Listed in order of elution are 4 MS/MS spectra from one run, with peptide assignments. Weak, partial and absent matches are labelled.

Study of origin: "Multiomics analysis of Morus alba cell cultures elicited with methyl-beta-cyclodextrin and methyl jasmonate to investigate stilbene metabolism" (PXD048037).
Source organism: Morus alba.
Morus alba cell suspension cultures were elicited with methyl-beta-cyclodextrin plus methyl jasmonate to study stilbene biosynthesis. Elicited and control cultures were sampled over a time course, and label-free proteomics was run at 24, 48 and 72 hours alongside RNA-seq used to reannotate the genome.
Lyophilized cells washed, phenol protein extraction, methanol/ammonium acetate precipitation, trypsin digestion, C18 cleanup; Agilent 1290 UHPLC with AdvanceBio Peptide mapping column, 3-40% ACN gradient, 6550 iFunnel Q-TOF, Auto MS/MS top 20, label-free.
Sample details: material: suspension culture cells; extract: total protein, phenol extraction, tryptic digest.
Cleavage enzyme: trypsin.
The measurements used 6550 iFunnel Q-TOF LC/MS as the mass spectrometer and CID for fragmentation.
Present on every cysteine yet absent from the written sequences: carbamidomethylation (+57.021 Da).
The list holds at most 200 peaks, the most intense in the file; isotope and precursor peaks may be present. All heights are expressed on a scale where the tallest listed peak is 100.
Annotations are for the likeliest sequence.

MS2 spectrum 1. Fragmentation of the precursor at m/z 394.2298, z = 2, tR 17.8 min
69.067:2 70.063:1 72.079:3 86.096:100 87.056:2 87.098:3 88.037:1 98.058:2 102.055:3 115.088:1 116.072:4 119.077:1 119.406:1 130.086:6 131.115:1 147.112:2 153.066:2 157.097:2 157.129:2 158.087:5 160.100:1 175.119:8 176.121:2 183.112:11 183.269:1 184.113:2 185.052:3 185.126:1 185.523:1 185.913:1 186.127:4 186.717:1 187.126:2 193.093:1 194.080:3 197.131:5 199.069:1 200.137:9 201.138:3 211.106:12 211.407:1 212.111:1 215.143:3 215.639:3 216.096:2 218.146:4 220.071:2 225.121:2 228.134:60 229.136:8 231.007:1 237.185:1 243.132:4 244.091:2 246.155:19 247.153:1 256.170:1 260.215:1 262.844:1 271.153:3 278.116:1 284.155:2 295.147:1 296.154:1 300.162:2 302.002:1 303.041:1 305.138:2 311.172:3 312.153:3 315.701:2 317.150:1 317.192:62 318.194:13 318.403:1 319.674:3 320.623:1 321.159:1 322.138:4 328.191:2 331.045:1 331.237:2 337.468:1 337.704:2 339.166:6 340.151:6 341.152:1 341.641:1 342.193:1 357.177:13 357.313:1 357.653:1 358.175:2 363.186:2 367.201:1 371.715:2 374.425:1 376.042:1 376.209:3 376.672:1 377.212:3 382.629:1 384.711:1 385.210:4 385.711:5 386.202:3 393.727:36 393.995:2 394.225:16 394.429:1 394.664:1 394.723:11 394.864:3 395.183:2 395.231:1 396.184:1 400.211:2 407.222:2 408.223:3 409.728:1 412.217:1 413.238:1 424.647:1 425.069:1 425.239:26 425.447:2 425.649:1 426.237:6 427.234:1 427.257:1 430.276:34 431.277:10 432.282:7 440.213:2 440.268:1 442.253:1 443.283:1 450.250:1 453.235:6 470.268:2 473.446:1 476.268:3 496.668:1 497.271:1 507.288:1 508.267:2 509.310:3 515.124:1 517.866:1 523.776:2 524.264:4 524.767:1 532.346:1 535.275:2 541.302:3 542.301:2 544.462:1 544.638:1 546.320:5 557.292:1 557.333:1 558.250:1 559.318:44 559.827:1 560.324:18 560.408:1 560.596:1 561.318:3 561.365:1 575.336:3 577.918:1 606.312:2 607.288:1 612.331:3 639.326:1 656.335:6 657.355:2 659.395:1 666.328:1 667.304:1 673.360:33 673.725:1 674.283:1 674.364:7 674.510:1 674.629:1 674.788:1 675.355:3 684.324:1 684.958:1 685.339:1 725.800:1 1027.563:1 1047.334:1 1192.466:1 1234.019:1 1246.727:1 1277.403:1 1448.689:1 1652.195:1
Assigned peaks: none
ID: none found
A peptide near this m/z would explain some peaks: LNEIAAR, 2+, precursor 393.73. Ions: y(1) 175.119, b(2) 228.134, y(2) 246.155, y(3) 317.192, b(3) 357.177, y(4) 430.276, b(5) 541.302, y(5) 559.318, b(6) 612.331, y(6) 673.360

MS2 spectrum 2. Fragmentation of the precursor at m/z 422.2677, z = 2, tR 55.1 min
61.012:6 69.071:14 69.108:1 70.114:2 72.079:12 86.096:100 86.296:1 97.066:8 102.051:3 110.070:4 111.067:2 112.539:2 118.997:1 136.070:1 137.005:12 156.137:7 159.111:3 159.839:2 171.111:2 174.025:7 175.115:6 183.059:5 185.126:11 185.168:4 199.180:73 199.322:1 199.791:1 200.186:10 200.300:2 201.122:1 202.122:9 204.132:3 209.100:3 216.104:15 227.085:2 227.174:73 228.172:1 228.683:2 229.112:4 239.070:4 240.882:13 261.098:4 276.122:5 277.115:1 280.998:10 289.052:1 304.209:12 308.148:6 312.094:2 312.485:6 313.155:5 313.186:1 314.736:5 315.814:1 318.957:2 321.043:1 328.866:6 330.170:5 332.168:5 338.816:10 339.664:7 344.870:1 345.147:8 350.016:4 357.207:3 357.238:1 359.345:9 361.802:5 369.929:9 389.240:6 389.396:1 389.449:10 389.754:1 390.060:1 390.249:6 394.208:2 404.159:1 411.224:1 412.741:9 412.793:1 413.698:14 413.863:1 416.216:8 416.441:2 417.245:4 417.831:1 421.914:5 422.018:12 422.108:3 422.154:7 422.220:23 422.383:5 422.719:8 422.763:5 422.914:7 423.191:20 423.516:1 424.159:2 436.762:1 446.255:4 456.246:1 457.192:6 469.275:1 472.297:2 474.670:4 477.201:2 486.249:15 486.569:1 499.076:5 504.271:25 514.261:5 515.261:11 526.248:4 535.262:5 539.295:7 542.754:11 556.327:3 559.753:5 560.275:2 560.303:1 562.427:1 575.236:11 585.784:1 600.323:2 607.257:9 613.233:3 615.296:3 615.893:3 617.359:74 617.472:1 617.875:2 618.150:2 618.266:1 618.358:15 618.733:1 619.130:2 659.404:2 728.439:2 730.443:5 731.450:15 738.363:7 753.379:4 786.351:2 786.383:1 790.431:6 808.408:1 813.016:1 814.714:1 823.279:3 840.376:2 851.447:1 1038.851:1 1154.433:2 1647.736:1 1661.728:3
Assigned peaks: none
ID: no confident match

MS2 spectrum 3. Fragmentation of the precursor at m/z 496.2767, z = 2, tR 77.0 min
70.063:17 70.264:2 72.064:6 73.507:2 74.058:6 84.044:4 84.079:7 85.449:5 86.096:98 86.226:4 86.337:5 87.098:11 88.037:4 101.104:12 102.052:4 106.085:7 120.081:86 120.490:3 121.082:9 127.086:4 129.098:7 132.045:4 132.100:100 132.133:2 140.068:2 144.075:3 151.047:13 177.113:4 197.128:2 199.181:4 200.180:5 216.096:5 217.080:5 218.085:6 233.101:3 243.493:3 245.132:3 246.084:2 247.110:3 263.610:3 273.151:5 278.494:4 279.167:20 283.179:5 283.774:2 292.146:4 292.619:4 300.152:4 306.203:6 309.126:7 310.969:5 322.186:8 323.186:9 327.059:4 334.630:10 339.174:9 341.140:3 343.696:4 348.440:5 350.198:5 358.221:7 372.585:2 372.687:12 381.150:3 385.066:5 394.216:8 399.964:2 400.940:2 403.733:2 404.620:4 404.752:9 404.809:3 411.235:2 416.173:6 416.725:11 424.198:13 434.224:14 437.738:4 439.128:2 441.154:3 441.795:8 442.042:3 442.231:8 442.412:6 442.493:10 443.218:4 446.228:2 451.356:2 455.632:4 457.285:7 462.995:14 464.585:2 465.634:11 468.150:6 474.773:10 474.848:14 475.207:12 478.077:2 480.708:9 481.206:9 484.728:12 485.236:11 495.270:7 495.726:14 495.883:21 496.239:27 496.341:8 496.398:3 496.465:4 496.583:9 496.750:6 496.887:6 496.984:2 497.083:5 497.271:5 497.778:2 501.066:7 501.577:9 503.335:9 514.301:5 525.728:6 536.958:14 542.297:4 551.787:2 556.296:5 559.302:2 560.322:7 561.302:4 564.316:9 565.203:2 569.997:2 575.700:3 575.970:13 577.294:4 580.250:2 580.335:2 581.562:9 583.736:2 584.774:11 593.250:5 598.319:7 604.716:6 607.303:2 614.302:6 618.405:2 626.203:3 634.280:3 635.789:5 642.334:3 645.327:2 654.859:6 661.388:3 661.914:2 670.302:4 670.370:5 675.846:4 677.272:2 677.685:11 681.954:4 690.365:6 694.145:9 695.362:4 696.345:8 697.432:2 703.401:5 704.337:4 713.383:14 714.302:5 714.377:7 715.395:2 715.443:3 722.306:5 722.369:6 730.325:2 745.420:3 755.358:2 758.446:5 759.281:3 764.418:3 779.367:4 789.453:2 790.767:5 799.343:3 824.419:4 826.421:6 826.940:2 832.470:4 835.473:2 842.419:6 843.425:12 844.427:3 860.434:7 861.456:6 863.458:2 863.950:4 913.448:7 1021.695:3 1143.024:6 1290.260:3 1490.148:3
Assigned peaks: none
ID: unknown

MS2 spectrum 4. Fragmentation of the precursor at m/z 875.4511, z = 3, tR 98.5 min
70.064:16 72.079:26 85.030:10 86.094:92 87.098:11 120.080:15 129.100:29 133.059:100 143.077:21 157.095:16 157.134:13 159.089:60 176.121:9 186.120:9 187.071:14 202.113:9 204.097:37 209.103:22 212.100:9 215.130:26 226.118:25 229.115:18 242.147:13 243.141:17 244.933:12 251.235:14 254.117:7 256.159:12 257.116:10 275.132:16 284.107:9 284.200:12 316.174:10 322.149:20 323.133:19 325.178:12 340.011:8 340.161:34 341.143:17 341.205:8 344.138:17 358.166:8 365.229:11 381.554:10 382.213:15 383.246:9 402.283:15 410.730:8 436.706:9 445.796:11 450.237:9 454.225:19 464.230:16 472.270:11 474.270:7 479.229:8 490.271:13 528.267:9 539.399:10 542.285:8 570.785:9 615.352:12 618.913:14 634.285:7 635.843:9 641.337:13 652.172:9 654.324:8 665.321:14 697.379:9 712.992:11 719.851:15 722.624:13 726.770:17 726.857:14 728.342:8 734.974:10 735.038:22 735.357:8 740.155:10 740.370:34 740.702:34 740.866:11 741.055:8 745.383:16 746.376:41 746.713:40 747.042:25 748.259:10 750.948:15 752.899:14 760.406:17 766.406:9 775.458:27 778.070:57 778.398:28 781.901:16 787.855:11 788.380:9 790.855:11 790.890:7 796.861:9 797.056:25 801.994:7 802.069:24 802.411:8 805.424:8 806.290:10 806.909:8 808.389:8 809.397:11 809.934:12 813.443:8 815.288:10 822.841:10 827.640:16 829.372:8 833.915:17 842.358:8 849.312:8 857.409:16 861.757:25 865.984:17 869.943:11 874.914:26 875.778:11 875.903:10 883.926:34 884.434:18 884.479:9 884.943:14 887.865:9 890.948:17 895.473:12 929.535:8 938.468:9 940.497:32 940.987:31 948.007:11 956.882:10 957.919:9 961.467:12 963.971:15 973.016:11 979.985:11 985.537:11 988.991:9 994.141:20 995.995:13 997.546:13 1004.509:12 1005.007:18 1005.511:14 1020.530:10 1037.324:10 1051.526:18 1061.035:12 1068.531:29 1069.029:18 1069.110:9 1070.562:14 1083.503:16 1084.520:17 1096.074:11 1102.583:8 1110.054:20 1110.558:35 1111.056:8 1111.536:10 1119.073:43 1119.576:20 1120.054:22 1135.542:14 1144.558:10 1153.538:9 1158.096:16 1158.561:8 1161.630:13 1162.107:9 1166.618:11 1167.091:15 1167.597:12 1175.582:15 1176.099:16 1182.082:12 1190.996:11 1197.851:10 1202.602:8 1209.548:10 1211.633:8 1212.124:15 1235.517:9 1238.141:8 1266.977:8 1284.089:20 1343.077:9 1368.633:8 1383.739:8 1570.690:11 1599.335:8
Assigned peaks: none
ID: not identified